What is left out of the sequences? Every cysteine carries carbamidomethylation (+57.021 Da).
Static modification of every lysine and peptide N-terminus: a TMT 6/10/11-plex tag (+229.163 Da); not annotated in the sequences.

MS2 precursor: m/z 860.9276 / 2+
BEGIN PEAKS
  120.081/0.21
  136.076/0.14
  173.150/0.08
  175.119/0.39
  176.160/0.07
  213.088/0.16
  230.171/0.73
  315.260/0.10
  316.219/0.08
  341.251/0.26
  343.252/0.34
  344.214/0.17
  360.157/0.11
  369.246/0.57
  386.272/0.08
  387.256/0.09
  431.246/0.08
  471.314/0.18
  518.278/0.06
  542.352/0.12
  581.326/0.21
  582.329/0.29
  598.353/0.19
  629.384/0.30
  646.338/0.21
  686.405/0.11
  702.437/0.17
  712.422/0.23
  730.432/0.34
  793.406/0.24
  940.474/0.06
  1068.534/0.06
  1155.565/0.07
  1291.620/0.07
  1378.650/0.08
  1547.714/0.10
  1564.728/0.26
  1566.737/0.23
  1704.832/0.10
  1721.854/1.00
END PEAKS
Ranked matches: {"NSSQFFQSYVER": "99%"}
Modified residues: only the fixed ones; Elemental formula: C74[13C]4H114N19[15N]O24; Theoretical neutral mass: 1719.8419 Da; Protein match: Cytoskeleton-associated protein 5 (CKAP5, Q14008); Taxon: Homo sapiens; Residues whose order the peaks leave open: Y9-E11
Marked peaks: 120.081 [imm(F)] | 136.076 [imm(Y)] | 175.119 [y1] | 230.171 [intact tag] | 316.219 [a1] | 344.214 [b1] | 431.246 [b2] | 518.278 [b3] | 646.338 [b4] | 793.406 [b5] | 940.474 [b6] | 1068.534 [b7] | 1155.565 [b8]

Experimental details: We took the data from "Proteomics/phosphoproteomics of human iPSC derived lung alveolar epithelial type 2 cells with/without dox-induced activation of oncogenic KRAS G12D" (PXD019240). Sample organism: Homo sapiens. Sample details: strain: iPSC line with NKX2-1 GFP and SFTPC tdTomato reporters; material: iPSC-derived alveolar epithelial type 2 cells; genotype: doxycycline-inducible KRAS G12D in AAVS1; extract: whole proteome; tmt mix: doxycycline vs vehicle. Digestion protease: trypsin. What were the spectra measured on? Q Exactive HF-X. Where isotope peaks gave a fragment's charge, it was converted to its singly charged m/z.